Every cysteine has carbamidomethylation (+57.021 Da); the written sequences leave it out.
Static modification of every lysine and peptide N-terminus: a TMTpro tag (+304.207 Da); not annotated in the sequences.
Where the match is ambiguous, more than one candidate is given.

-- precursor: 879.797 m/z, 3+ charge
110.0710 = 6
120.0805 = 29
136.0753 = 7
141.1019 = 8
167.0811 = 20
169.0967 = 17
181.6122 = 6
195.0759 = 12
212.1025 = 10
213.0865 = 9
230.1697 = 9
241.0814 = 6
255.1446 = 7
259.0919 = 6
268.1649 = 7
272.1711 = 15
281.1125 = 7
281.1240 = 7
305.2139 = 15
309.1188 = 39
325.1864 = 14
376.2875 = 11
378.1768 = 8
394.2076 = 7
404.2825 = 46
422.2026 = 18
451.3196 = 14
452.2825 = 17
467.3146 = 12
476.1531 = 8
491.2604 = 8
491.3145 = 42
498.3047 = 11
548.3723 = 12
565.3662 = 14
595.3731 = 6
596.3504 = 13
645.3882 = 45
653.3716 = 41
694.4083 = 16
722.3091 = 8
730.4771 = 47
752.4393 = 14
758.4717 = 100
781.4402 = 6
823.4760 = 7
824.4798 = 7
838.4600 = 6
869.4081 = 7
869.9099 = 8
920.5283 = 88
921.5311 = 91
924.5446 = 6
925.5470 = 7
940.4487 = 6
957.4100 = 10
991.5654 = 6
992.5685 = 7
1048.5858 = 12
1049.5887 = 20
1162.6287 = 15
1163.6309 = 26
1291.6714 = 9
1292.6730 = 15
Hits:
  VSPGLPS[+79.9663]PNLENGAPAVGPVQPR: very high
Mods: phosphorylation on S7; Molecular formula: C107[13C]7H187N30[15N]2O37P; Share of listed intensity explained: 64%; Backbone bonds with an ion: 14 of 22; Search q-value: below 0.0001; Protein: LIM domain-containing protein 1 (LIMD1, Q9UGP4); Residues: 271-293; Precursor neutral mass: 2636.369 Da; Order not shown by the fragments: P3-G4, P6-L10, P19-Q21, P22-R23
Ions assigned: 272.1711 -> y2; 596.3504 -> y5; 653.3716 -> y6; 752.4393 -> y7; 823.4760 -> y8; 920.5283 -> y9; 991.5654 -> y10; 1048.5858 -> y11; 1162.6287 -> y12; 1291.6714 -> y13; 940.4487 -> y18++; 404.2825 -> b1; 491.3145 -> b2; 645.3882 -> b4; 758.4717 -> b5; 255.1446 -> y2-NH3; 924.5446 -> b7-H3PO4; 376.2875 -> a1; 730.4771 -> a5; 141.1019 -> AP-CO internal; 169.0967 -> AP internal; 212.1025 -> PN internal; 268.1649 -> PGL internal; 325.1864 -> PNL internal; 476.1531 -> PS[+79.9663]PN internal; 305.2139 -> intact tag; 824.4798 -> y8 isotope; 921.5311 -> y9 isotope; 925.5470 -> b7-H3PO4 isotope; 992.5685 -> y10 isotope

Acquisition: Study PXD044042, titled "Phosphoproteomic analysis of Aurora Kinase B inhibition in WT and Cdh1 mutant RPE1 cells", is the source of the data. The sample was taken from Homo sapiens. Urea lysis, reduction/alkylation, LysC/trypsin digestion, TMT16 labelling, pooling, Fe-NTA phosphopeptide enrichment, StageTip desalting; hrMS2 on Orbitrap Eclipse (flow-through fractionated by basic reverse phase for RTS-SPS-MS3). The sample: strain: RPE1; material: cells; tmt mix: wild type and Cdh1 mutant, barasertib and untreated. Enzyme used for proteolysis: trypsin. Peptides were fragmented with HCD and the spectra were recorded on Orbitrap Eclipse.